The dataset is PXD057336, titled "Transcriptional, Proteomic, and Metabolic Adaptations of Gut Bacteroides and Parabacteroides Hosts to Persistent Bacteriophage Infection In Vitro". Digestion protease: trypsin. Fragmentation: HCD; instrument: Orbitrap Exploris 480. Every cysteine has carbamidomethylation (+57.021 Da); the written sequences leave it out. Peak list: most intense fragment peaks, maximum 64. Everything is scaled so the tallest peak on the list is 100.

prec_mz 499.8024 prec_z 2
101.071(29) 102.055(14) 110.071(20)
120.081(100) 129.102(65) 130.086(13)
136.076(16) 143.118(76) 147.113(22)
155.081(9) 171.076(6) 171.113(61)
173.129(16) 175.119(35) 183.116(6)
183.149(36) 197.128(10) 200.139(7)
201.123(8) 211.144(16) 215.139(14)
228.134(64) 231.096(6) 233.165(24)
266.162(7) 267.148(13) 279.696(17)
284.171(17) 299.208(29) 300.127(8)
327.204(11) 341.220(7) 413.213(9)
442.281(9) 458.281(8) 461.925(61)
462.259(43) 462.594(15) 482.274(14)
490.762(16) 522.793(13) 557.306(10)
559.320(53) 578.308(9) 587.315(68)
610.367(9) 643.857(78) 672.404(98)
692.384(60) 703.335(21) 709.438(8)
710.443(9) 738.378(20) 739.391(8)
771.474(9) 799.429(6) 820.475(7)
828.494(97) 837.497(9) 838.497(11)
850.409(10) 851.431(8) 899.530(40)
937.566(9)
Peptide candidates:
1) VAGVLGNQLK (prob. 0.99)
Precursor mass error: -1.8 ppm
Bond coverage: 6 of 9
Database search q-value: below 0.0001
Observed mass: 997.590 Da
Residues the ladder does not order: G6-L9
Labelled peaks: 147.113 y1+; 559.320 y5+; 672.404 y6+; 771.474 y7+; 828.494 y8+; 899.530 y9+; 171.113 b2+; 228.134 b3+; 327.204 b4+; 129.102 y1-H2O+; 130.086 y1-NH3+; 143.118 a2+; 200.139 a3+; 299.208 a4+; 341.220 AGVL internal; 413.213 LGNQ internal; 101.071 immonium Q